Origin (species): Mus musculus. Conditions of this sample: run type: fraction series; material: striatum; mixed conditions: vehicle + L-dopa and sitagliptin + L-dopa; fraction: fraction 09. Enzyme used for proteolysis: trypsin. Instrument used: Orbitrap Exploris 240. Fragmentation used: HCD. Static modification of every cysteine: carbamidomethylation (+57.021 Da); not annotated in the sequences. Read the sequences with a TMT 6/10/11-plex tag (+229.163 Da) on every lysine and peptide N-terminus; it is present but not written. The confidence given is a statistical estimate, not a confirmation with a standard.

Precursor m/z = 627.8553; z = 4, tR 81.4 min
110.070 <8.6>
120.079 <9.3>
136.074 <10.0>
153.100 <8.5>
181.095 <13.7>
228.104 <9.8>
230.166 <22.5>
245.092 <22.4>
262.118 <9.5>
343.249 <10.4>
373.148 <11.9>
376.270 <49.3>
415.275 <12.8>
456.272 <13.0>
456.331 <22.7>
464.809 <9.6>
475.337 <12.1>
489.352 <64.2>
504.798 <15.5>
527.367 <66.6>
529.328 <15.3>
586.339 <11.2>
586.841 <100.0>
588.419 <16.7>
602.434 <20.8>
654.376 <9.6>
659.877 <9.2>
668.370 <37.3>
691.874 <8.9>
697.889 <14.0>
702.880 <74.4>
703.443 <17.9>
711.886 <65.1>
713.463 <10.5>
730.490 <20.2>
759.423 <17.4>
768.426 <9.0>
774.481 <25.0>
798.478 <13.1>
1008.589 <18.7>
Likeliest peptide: ILAVN(deam)GQSIINM(ox)PHADIVK (0.95)
Chemical formula: C106[13C]8H192N26[15N]2O32S
Theoretical neutral mass: 2507.4187 Da
Precursor error: -10.6 ppm
Share of listed intensity explained: 36%
Bonds covered: 12 of 18
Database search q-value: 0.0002
Observed mass: 2507.392 Da
Marked peaks:
110.070 <8.6> [H immonium]
120.079 <9.3> [unknown]
136.074 <10.0> [unknown]
153.100 <8.5> [unknown]
181.095 <13.7> [unknown]
228.104 <9.8> [unknown]
230.166 <22.5> [tag ion]
245.092 <22.4> [unknown]
262.118 <9.5> [unknown]
343.249 <10.4> [b1]
373.148 <11.9> [unknown]
376.270 <49.3> [y1]
415.275 <12.8> [unknown]
456.272 <13.0> [y6^2]
456.331 <22.7> [b2]
464.809 <9.6> [unknown]
475.337 <12.1> [y2]
489.352 <64.2> [unknown]
504.798 <15.5> [y7^2]
527.367 <66.6> [b3]
529.328 <15.3> [unknown]
586.339 <11.2> [unknown]
586.841 <100.0> [unknown]
588.419 <16.7> [y3]
602.434 <20.8> [unknown]
654.376 <9.6> [unknown]
659.877 <9.2> [y10-64^2]
668.370 <37.3> [unknown]
691.874 <8.9> [y10^2]
697.889 <14.0> [unknown]
702.880 <74.4> [unknown]
703.443 <17.9> [y4]
711.886 <65.1> [unknown]
713.463 <10.5> [unknown]
730.490 <20.2> [unknown]
759.423 <17.4> [unknown]
768.426 <9.0> [unknown]
774.481 <25.0> [y5]
798.478 <13.1> [b6]
1008.589 <18.7> [y7]